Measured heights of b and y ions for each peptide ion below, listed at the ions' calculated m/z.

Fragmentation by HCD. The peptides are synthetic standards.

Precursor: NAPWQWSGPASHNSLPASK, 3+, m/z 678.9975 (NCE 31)
(147.11 30.60) <y1>
(186.09 33.00) <b2>
(234.14 19.16) <y2>
(283.14 16.35) <b3>
(402.23 74.27) <y4>
(427.23 8.13) <y8^2>
(470.75 8.24) <y9^2>
(554.79 14.81) <y11^2>
(583.30 45.54) <y12^2>
(602.35 7.30) <y6>
(626.82 65.72) <y13^2>
(716.39 18.17) <y7>
(719.86 100.00) <y14^2>
(783.89 60.66) <y15^2>
(853.45 14.96) <y8>
(876.93 25.05) <y16^2>
(925.45 71.16) <y17^2>
(1108.57 10.25) <y11>
(1165.60 14.91) <y12>
(1252.63 21.65) <y13>
(1438.71 12.26) <y14>

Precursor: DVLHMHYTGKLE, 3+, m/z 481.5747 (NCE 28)
(148.06 29.66) <y1>
(215.10 39.60) <b2>
(261.14 18.41) <y2>
(274.16 0.49) <y5^2>
(328.19 2.24) <b3>
(355.69 7.56) <y6^2>
(367.18 14.66) <b6^2>
(389.24 3.97) <y3>
(424.22 7.16) <y7^2>
(446.26 15.76) <y4>
(448.71 5.75) <b7^2>
(465.25 9.54) <b4>
(489.74 20.14) <y8^2>
(499.23 3.19) <b8^2>
(527.74 1.00) <b9^2>
(547.31 27.93) <y5>
(558.27 60.01) <y9^2>
(591.79 8.51) <b10^2>
(596.29 8.39) <b5>
(614.81 100.00) <y10^2>
(648.33 6.85) <b11^2>
(664.34 2.66) <y11^2>
(710.37 14.39) <y6>
(733.35 13.05) <b6>
(847.43 9.44) <y7>
(896.41 1.07) <b7>
(978.47 7.45) <y8>
(997.46 0.52) <b8>
(1054.48 0.67) <b9>

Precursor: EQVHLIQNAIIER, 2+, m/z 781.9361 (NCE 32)
(175.12 14.14) <y1>
(258.11 26.56) <b2>
(304.16 5.37) <y2>
(357.18 4.90) <b3>
(417.25 8.63) <y3>
(494.24 30.49) <b4>
(517.27 0.87) <b9^2>
(530.33 4.39) <y4>
(601.37 6.86) <y5>
(603.85 56.74) <y10^2>
(607.32 26.34) <b5>
(653.39 15.22) <y11^2>
(715.41 17.96) <y6>
(717.41 2.34) <y12^2>
(720.40 10.24) <b6>
(843.47 57.03) <y7>
(848.46 2.67) <b7>
(956.55 100.00) <y8>
(962.51 0.75) <b8>
(1033.54 3.81) <b9>
(1069.64 75.00) <y9>
(1146.63 3.37) <b10>
(1206.70 36.45) <y10>
(1259.71 0.80) <b11>
(1305.76 7.69) <y11>

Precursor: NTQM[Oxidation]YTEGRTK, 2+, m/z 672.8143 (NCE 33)
(147.11 16.99) <y1>
(216.10 32.20) <b2>
(248.16 11.65) <y2>
(344.16 26.10) <b3>
(404.26 5.93) <y3>
(427.72 2.81) <y7^2>
(461.28 50.73) <y4>
(491.19 21.96) <b4>
(501.24 10.68) <y8^2>
(565.27 29.17) <y9^2>
(590.33 33.67) <y5>
(615.79 38.72) <y10^2>
(691.37 80.03) <y6>
(854.44 100.00) <y7>
(1001.47 60.74) <y8>
(1097.47 2.75) <b9>
(1129.53 23.78) <y9>
(1198.52 2.51) <b10>

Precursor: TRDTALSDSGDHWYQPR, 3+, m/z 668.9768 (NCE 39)
(129.58 3.37) <b2^2>
(175.12 60.94) <y1>
(272.17 54.30) <y2>
(373.18 8.67) <b3>
(400.23 17.72) <y3>
(443.72 18.68) <y6^2>
(474.23 10.52) <b9^2>
(474.23 10.52) <b4>
(501.23 11.94) <y7^2>
(545.27 29.96) <b5>
(563.29 94.29) <y4>
(573.26 20.20) <y9^2>
(628.78 11.51) <b12^2>
(658.35 20.63) <b6>
(745.38 15.28) <b7>
(749.37 100.00) <y5>
(860.41 42.75) <b8>
(886.43 17.93) <y6>
(1001.46 10.54) <y7>
(1004.46 13.35) <b10>
(1058.48 7.90) <y8>
(1119.49 70.56) <b11>